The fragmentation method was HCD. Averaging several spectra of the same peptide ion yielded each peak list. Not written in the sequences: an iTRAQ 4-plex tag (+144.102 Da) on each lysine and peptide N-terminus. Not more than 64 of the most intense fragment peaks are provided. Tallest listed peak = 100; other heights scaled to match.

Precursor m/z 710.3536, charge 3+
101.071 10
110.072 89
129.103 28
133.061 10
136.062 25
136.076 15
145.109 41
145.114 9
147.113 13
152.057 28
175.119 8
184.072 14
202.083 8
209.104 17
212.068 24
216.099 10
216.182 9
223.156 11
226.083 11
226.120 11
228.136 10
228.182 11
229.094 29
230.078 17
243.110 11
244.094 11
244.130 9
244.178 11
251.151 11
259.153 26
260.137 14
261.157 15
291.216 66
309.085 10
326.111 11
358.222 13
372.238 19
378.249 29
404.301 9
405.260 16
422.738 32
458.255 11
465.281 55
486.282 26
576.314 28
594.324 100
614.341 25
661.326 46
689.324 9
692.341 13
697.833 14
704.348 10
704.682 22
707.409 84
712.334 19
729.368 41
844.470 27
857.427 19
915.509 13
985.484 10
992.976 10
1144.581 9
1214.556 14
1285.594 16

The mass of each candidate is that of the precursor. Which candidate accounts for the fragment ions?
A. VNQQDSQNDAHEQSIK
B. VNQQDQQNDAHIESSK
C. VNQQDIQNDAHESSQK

Final answer: B, VNQQDQQNDAHIESSK. Matched fragment ions of the b and y series: 7 for A, 19 for B and 7 for C.

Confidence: confident, 99%
Annotation:
- 291.22: y1 +K
- 378.25: y2 +S
- 465.28: y3 +S
- 594.32: y4 +E
- 707.41: y5 +I
- 844.47: y6 +H
- 422.74: y6²⁺
- 915.51: y7 +A
- 458.26: y7²⁺
- 1144.58: y9 +ND
- 244.18: b1 +V
- 358.22: b2 +N
- 486.28: b3 +Q
- 614.34: b4 +Q
- 729.37: b5 +D
- 857.43: b6 +Q
- 985.48: b7 +Q
- 1214.56: b9 +ND
- 1285.59: b10 +A
- 576.31: y4-H2O
- 692.34: y11-NH3²⁺
- 216.18: a1
- 704.35: precursor-H2O³⁺
- 704.68: precursor-NH3³⁺
- 202.08: ND-CO internal
- 209.10: AH internal
- 216.10: QD-CO internal
- 223.16: HI-CO internal
- 230.08: ND internal
- 243.11: NQ internal
- 244.09: QD internal
- 251.15: HI internal
- 101.07: imm. Q
- 110.07: imm. H
- 145.11: whole tag